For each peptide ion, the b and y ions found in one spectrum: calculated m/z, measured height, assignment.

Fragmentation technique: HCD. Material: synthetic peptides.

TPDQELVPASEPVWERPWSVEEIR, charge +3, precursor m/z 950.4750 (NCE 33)
"175.119","15" [y1]
"199.108","5" [b2]
"314.135","5" [b3]
"442.193","10" [b4]
"571.236","13" [b5]
"586.315","9" [y9²⁺]
"650.836","2" [y10²⁺]
"684.320","12" [b6]
"743.875","3" [y11²⁺]
"783.388","8" [b7]
"841.936","21" [y13²⁺]
"949.973","3" [y15²⁺]
"951.478","10" [b9]
"985.492","6" [y16²⁺]
"1034.018","100" [y17²⁺]
"1038.510","3" [b10]
"1083.553","21" [y18²⁺]
"1140.095","16" [y19²⁺]
"1171.622","9" [y9]
"1204.616","7" [y20²⁺]
"1268.645","4" [y21²⁺]
"1326.159","4" [y22²⁺]

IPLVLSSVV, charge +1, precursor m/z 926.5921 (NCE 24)
"211.144","4" [b2]
"217.155","1" [y2]
"304.187","1" [y3]
"324.228","7" [b3]
"391.219","1" [y4]
"423.297","60" [b4]
"504.303","7" [y5]
"536.381","56" [b5]
"603.371","9" [y6]
"623.413","30" [b6]
"710.445","33" [b7]
"716.455","1" [y7]
"809.513","100" [b8]
"813.508","7" [y8]

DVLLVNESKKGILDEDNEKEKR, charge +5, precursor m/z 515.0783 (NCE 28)
"175.119","4" [y1]
"215.103","25" [b2]
"280.679","1" [y4²⁺]
"303.214","6" [y2]
"328.187","4" [b3]
"402.222","6" [y6²⁺]
"425.877","1" [y10³⁺]
"432.257","2" [y3]
"441.271","1" [b4]
"459.736","2" [y7²⁺]
"524.257","7" [y8²⁺]
"525.278","1" [y13³⁺]
"560.352","2" [y4]
"581.770","6" [y9²⁺]
"590.316","100" [b16³⁺]
"596.987","6" [y15³⁺]
"638.312","8" [y10²⁺]
"640.001","7" [y16³⁺]
"678.015","47" [y17³⁺]
"694.854","1" [y11²⁺]
"711.038","93" [y18³⁺]
"723.365","5" [y12²⁺]
"748.733","24" [y19³⁺]
"787.413","3" [y13²⁺]
"803.437","1" [y6]
"851.460","1" [y14²⁺]
"894.976","2" [y15²⁺]
"959.497","1" [y16²⁺]
"1016.519","1" [y17²⁺]

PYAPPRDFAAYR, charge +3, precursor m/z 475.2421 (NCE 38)
"175.119","45" [y1]
"261.123","27" [b2]
"332.160","6" [b3]
"338.182","4" [y2]
"409.219","5" [y3]
"429.213","1" [b4]
"449.730","4" [y7²⁺]
"480.257","6" [y4]
"498.257","17" [y8²⁺]
"508.253","1" [b9²⁺]
"526.266","3" [b5]
"546.783","76" [y9²⁺]
"582.301","92" [y10²⁺]
"627.325","29" [y5]
"663.833","100" [y11²⁺]
"742.352","19" [y6]
"944.462","1" [b8]
"995.506","3" [y8]
"1092.558","1" [y9]

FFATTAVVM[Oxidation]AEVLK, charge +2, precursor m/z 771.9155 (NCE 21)
"147.113","17" [y1]
"260.197","20" [y2]
"295.144","88" [b2]
"359.265","14" [y3]
"366.181","48" [b3]
"467.229","34" [b4]
"488.308","12" [y4]
"538.805","6" [y10²⁺]
"559.345","14" [y5]
"568.277","16" [b5]
"589.328","7" [y11²⁺]
"624.847","16" [y12²⁺]
"639.314","26" [b6]
"698.381","7" [y13²⁺]
"706.380","36" [y6]
"738.382","28" [b7]
"805.449","99" [y7]
"837.451","12" [b8]
"904.517","97" [y8]
"975.554","100" [y9]
"984.486","4" [b9]
"1055.523","4" [b10]
"1076.602","84" [y10]
"1177.650","65" [y11]
"1184.566","9" [b11]
"1248.687","77" [y12]
"1283.634","9" [b12]
"1396.718","7" [b13]

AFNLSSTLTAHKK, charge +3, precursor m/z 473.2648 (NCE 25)
"147.113","1" [y1]
"219.113","13" [b2]
"275.208","1" [y2]
"292.679","1" [y5²⁺]
"333.156","6" [b3]
"349.221","1" [y6²⁺]
"399.745","1" [y7²⁺]
"412.267","1" [y3]
"443.261","4" [y8²⁺]
"446.240","1" [b4]
"483.304","2" [y4]
"486.777","23" [y9²⁺]
"543.319","21" [y10²⁺]
"584.352","4" [y5]
"600.341","100" [y11²⁺]
"673.875","14" [y12²⁺]
"697.436","3" [y6]
"798.483","3" [y7]
"885.515","5" [y8]
"972.547","11" [y9]
"1085.631","1" [y10]

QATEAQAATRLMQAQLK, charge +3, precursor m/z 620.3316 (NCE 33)
"147.113","63" [y1]
"200.103","31" [b2]
"260.197","38" [y2]
"388.255","12" [y3]
"459.293","13" [y4]
"544.816","10" [y9²⁺]
"571.302","4" [b11²⁺]
"580.334","23" [y10²⁺]
"615.853","50" [y11²⁺]
"679.882","49" [y12²⁺]
"715.401","100" [y13²⁺]
"718.392","6" [y6]
"736.370","6" [b14²⁺]
"779.922","29" [y14²⁺]
"830.446","63" [y15²⁺]
"856.941","4" [b16²⁺]
"865.965","12" [y16²⁺]

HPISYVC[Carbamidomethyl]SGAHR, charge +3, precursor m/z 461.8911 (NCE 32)
"156.593","4" [y2²⁺]
"175.119","57" [y1]
"192.111","2" [y3²⁺]
"220.622","7" [y4²⁺]
"235.119","33" [b2]
"264.138","10" [y5²⁺]
"312.178","11" [y2]
"344.153","13" [y6²⁺]
"348.203","7" [b3]
"349.187","2" [b6²⁺]
"383.215","12" [y3]
"393.687","2" [y7²⁺]
"435.235","23" [b4]
"440.236","54" [y4]
"501.229","3" [b9²⁺]
"518.735","4" [y9²⁺]
"527.268","100" [y5]
"575.277","2" [y10²⁺]
"598.298","55" [b5]
"623.803","3" [y11²⁺]
"687.299","90" [y6]
"697.367","27" [b6]
"786.368","10" [y7]
"857.397","3" [b7]
"1001.451","1" [b9]
"1036.463","15" [y9]
"1149.547","1" [y10]

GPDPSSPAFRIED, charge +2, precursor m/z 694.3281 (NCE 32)
"134.045","2" [y1]
"155.081","28" [b2]
"270.108","70" [b3]
"367.161","7" [b4]
"424.219","10" [y7²⁺]
"454.193","5" [b5]
"467.735","6" [y8²⁺]
"532.273","7" [y4]
"541.225","12" [b6]
"559.777","45" [y10²⁺]
"627.809","3" [b12²⁺]
"665.817","2" [y12²⁺]
"679.341","10" [y5]
"750.378","8" [y6]
"847.431","100" [y7]
"934.463","40" [y8]
"1012.485","2" [b10]
"1021.495","42" [y9]
"1118.548","99" [y10]
"1125.569","1" [b11]
"1233.575","19" [y11]

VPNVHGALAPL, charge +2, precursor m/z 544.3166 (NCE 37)
"132.102","1" [y1]
"197.128","1" [b2]
"229.155","100" [y2]
"300.192","3" [y3]
"302.664","1" [b6²⁺]
"311.171","6" [b3]
"338.182","3" [b7²⁺]
"394.724","1" [b8²⁺]
"410.240","3" [b4]
"430.243","1" [b9²⁺]
"547.299","5" [b5]
"604.320","4" [b6]
"675.357","15" [b7]
"678.393","1" [y7]
"788.441","12" [b8]
"859.478","12" [b9]
"988.557","1" [y10]

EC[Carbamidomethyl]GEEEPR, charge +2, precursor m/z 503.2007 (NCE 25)
"175.119","20" [y1]
"272.172","78" [y2]
"290.081","27" [b2]
"401.214","26" [y3]
"438.679","22" [y7²⁺]
"530.257","50" [y4]
"716.321","100" [y6]

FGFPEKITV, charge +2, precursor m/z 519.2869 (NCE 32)
"118.086","13" [y1]
"205.097","45" [b2]
"219.134","24" [y2]
"343.708","53" [y6²⁺]
"352.166","9" [b3]
"417.242","13" [y7²⁺]
"460.313","16" [y4]
"460.747","2" [b8²⁺]
"578.261","3" [b5]
"589.356","8" [y5]
"686.408","100" [y6]
"706.356","5" [b6]
"819.440","12" [b7]
"833.477","8" [y7]
"890.498","8" [y8]
"920.488","7" [b8]

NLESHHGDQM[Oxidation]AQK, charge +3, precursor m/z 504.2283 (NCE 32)
"147.113","35" [y1]
"228.134","26" [b2]
"275.171","9" [y2]
"346.208","11" [y3]
"357.177","8" [b3]
"465.709","29" [y8²⁺]
"534.238","27" [y9²⁺]
"577.754","50" [y10²⁺]
"621.302","17" [y5]
"642.275","100" [y11²⁺]
"698.817","26" [y12²⁺]
"736.329","6" [y6]
"793.351","37" [y7]
"930.410","30" [y8]